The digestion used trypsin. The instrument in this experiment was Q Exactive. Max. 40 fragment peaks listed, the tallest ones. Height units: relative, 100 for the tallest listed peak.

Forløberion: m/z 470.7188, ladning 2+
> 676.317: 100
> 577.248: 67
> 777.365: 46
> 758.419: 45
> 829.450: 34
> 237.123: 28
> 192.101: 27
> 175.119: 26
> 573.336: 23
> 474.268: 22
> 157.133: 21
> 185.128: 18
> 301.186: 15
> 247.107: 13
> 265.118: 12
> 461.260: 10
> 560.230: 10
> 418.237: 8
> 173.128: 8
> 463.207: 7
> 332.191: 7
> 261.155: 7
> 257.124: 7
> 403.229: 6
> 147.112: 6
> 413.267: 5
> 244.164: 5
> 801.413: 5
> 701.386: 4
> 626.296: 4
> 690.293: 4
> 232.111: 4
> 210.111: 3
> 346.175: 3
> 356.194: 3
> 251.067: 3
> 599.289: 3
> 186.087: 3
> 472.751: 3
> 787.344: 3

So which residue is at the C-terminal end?
Arginine, R.

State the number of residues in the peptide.
It has 7 residues.

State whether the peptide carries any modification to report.
Yes, carbamidomethylation on C6.

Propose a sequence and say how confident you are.
YTVNQC(cam)R - 0.99

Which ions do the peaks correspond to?
175.12 [y1] | 237.12 [a2] | 247.11 [b2-H2O] | 265.12 [b2] | 346.18 [b3-H2O] | 463.21 [y3] | 577.25 [y4] | 676.32 [y5] | 777.37 [y6]